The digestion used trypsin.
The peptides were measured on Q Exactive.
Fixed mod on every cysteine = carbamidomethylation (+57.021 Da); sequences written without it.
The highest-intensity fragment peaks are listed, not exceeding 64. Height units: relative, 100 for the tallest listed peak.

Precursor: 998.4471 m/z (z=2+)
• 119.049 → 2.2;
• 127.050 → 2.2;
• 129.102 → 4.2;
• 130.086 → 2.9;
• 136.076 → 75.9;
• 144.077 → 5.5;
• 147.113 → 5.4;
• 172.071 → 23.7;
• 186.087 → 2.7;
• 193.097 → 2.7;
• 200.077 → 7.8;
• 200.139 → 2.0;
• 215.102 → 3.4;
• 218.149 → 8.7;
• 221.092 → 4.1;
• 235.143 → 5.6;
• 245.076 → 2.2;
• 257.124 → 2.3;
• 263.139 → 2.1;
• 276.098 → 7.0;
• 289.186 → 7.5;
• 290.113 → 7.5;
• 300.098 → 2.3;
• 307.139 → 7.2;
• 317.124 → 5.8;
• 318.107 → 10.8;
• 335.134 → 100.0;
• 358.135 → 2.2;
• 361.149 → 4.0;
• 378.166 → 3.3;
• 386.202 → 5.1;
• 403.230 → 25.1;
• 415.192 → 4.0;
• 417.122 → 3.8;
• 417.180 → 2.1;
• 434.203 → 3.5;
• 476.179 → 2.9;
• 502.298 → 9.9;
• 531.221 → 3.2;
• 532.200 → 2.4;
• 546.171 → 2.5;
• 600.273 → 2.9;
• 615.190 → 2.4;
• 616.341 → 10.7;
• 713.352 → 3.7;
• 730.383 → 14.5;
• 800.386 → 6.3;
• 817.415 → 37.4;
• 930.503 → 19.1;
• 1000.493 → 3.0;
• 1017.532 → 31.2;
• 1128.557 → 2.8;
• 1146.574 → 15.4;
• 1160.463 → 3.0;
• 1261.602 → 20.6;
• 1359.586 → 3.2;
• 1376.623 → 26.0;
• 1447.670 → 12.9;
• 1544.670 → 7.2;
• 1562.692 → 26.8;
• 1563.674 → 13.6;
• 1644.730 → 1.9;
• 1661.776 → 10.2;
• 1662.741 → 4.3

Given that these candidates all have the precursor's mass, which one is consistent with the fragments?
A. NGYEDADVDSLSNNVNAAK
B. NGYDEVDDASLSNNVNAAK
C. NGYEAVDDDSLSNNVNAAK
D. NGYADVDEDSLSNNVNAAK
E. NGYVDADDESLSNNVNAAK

(E)

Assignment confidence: confident
Ions assigned: 129.102: y1-H2O; 130.086: y1-NH3; 136.076: imm(Y); 144.077: a2; 147.113: y1; 172.071: b2; 186.087: internal NA; 193.097: internal GY-CO; 200.139: y2-H2O; 215.102: internal VD; 218.149: y2; 221.092: internal GY; 235.143: internal YV-CO; 245.076: internal DE; 257.124: internal NAA; 263.139: internal YV; 289.186: y3; 307.139: a3; 317.124: b3-H2O; 318.107: b3-NH3; 335.134: b3; 378.166: internal YVD; 386.202: y4-NH3; 403.230: y4; 415.192: internal SNNV; 417.122: internal DADD; 417.180: b4-NH3; 434.203: b4; 502.298: y5; 531.221: b5-H2O; 532.200: b5-NH3; 616.341: y6; 713.352: y7-NH3; 730.383: y7; 800.386: y8-NH3; 817.415: y8; 930.503: y9; 1017.532: y10; 1128.557: y11-H2O; 1146.574: y11; 1261.602: y12; 1376.623: y13; 1447.670: y14; 1544.670: y15-H2O; 1562.692: y15; 1644.730: y16-NH3